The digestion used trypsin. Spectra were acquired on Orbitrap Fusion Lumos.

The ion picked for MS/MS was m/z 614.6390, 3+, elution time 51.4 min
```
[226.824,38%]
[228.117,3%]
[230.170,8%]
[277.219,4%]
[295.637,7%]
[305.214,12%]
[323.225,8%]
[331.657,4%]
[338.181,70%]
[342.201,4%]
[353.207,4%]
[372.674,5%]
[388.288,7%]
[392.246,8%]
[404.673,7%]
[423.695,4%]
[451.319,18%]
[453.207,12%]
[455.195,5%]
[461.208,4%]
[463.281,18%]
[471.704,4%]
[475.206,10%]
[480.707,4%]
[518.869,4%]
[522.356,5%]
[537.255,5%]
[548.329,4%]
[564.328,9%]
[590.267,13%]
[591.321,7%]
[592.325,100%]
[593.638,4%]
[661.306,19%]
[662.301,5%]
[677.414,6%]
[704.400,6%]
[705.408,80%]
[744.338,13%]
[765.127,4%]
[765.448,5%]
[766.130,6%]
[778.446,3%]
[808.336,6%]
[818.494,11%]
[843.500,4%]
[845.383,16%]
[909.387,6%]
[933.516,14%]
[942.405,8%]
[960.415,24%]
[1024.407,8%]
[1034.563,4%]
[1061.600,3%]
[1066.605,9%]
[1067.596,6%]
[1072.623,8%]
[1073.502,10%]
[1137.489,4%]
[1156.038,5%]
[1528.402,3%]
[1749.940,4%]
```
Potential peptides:
* [+304.2071]-SAELLDTM[+15.9949]AHDYR, 0.99
PTMs: a TMTpro tag on the N-terminus and oxidation on M8
Monoisotopic mass: 1840.8950 Da
Precursor mass error: +0.1 ppm
Share of listed intensity explained: 69%
Measured neutral mass: 1840.895 Da
Residues whose order the peaks leave open: Y12-R13
Annotation:
m/z 592.325: b3
m/z 705.408: b4
m/z 338.181: y2
m/z 960.415: y8-CH4SO
m/z 661.306: y5
m/z 463.281: b2
m/z 845.383: y7-CH4SO
m/z 933.516: b6
m/z 744.338: y6-CH4SO
m/z 590.267: y4
m/z 305.214: intact tag
m/z 453.207: y3
m/z 818.494: b5
m/z 1073.502: y9-CH4SO
m/z 564.328: a3
m/z 1024.407: y8
m/z 392.246: b1
m/z 404.673: y6^2
m/z 295.637: y4^2
m/z 909.387: y7
m/z 677.414: a4
m/z 808.336: y6
m/z 455.195: y7^2
m/z 372.674: y6-CH4SO^2
m/z 1034.563: b7
m/z 1137.489: y9
m/z 342.201: int(LLD)